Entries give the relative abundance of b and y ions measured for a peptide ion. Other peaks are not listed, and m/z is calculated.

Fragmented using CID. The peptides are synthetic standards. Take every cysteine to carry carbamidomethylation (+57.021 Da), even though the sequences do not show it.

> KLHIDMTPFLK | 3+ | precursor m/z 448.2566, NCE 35
130.602 -> I=2 [y2++]
147.113 -> I=4 [y1]
242.186 -> I=3 [b2]
246.668 -> I=4 [b4++]
252.663 -> I=26 [y4++]
260.197 -> I=5 [y2]
303.186 -> I=8 [y5++]
304.182 -> I=21 [b5++]
368.707 -> I=4 [y6++]
369.702 -> I=9 [b6++]
379.245 -> I=21 [b3]
407.265 -> I=7 [y3]
420.226 -> I=40 [b7++]
426.220 -> I=5 [y7++]
468.752 -> I=3 [b8++]
482.762 -> I=12 [y8++]
492.329 -> I=3 [b4]
504.318 -> I=100 [y4]
542.286 -> I=8 [b9++]
551.292 -> I=5 [y9++]
598.828 -> I=11 [b10++]
605.366 -> I=28 [y5]
607.356 -> I=75 [b5]
607.834 -> I=35 [y10++]
736.406 -> I=34 [y6]
738.397 -> I=4 [b6]
839.444 -> I=4 [b7]
851.433 -> I=16 [y7]
964.517 -> I=2 [y8]
1083.566 -> I=1 [b9]

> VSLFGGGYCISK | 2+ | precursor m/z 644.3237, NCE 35
187.108 -> I=1 [b2]
234.145 -> I=6 [y2]
300.192 -> I=12 [b3]
347.229 -> I=3 [y3]
421.197 -> I=2 [y8++]
447.260 -> I=11 [b4]
494.731 -> I=9 [y9++]
504.282 -> I=5 [b5]
507.260 -> I=9 [y4]
551.273 -> I=43 [y10++]
561.303 -> I=2 [b6]
594.790 -> I=6 [y11++]
618.325 -> I=2 [b7]
670.323 -> I=6 [y5]
727.344 -> I=13 [y6]
781.388 -> I=4 [b8]
784.366 -> I=31 [y7]
841.387 -> I=100 [y8]
941.419 -> I=2 [b9]
988.456 -> I=50 [y9]
1054.503 -> I=11 [b10]
1101.540 -> I=9 [y10]
1141.535 -> I=5 [b11]
1188.572 -> I=3 [y11]

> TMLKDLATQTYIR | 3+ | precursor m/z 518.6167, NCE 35
175.119 -> I=8 [y1]
233.095 -> I=32 [b2]
276.661 -> I=5 [y4++]
288.203 -> I=8 [y2]
340.690 -> I=10 [y5++]
346.180 -> I=5 [b3]
387.215 -> I=10 [b7++]
391.214 -> I=17 [y6++]
426.732 -> I=5 [y7++]
437.739 -> I=21 [b8++]
451.266 -> I=27 [y3]
474.274 -> I=14 [b4]
483.274 -> I=17 [y8++]
501.768 -> I=100 [b9++]
552.314 -> I=59 [y4]
589.301 -> I=8 [b5]
604.835 -> I=5 [y10++]
633.824 -> I=3 [b11++]
661.377 -> I=92 [y11++]
680.373 -> I=22 [y5]
690.366 -> I=6 [b12++]
702.385 -> I=8 [b6]
726.898 -> I=3 [y12++]
773.423 -> I=24 [b7]
781.420 -> I=6 [y6]
874.470 -> I=8 [b8]

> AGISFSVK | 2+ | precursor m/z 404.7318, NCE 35
129.066 -> I=10 [b2]
147.113 -> I=6 [y1]
242.150 -> I=20 [b3]
246.181 -> I=3 [y2]
284.160 -> I=1 [y5++]
329.182 -> I=9 [b4]
333.213 -> I=7 [y3]
340.703 -> I=59 [y6++]
369.213 -> I=6 [y7++]
476.250 -> I=3 [b5]
480.282 -> I=21 [y4]
563.282 -> I=1 [b6]
567.314 -> I=100 [y5]
662.351 -> I=8 [b7]
680.398 -> I=32 [y6]
737.419 -> I=14 [y7]

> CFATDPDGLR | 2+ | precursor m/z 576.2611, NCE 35
175.119 -> I=9 [y1]
308.106 -> I=39 [b2]
345.224 -> I=9 [y3]
379.143 -> I=55 [b3]
460.251 -> I=3 [y4]
480.191 -> I=18 [b4]
557.304 -> I=94 [y5]
595.218 -> I=39 [b5]
672.331 -> I=33 [y6]
773.379 -> I=70 [y7]
807.298 -> I=9 [b7]
844.416 -> I=100 [y8]
977.403 -> I=33 [b9]

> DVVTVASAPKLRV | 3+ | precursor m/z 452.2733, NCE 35
215.103 -> I=11 [b2]
314.171 -> I=3 [b3]
421.266 -> I=3 [y8++]
470.801 -> I=2 [y9++]
521.324 -> I=19 [y10++]
570.859 -> I=100 [y11++]

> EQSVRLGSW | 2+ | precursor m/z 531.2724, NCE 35
205.097 -> I=75 [y1]
258.108 -> I=13 [b2]
292.129 -> I=33 [y2]
309.672 -> I=6 [y5++]
345.140 -> I=10 [b3]
349.151 -> I=25 [y3]
402.722 -> I=10 [y7++]
429.227 -> I=17 [b8++]
444.209 -> I=11 [b4]
462.235 -> I=46 [y4]
466.751 -> I=5 [y8++]
600.310 -> I=13 [b5]
618.336 -> I=100 [y5]
713.394 -> I=5 [b6]
717.404 -> I=8 [y6]
770.416 -> I=5 [b7]
804.436 -> I=41 [y7]
857.448 -> I=57 [b8]
932.495 -> I=17 [y8]